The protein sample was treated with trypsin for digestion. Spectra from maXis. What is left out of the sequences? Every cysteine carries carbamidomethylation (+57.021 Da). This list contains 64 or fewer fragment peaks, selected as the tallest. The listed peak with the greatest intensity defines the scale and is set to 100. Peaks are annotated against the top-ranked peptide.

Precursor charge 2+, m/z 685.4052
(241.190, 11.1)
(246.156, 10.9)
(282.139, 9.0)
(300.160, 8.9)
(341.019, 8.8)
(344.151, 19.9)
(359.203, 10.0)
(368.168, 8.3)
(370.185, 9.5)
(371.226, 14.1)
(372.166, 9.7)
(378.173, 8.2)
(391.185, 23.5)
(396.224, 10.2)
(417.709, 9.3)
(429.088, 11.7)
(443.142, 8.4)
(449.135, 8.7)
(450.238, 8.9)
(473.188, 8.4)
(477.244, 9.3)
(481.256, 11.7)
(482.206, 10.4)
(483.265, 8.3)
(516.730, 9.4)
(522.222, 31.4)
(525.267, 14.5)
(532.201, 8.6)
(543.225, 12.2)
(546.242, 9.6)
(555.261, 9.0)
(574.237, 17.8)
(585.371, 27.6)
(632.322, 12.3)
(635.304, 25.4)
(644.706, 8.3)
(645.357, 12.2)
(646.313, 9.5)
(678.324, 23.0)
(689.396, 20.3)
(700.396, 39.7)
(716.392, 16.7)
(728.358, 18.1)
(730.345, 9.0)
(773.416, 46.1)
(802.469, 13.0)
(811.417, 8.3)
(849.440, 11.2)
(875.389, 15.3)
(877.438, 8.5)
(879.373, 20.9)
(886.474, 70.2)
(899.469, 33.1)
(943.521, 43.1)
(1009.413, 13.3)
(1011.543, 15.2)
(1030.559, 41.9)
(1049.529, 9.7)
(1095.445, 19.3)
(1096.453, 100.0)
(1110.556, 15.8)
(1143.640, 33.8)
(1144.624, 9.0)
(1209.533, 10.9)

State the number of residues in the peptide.
The peptide has 13 residues.

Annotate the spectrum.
{"y7": 773.42, "y9": 943.52, "y10": 1030.56, "y11": 1143.64, "y6": 716.39, "y5": 645.36}

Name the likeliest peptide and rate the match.
LLISGIGALIEDR
Est. probability: 0.99
Not ruled out: none in contention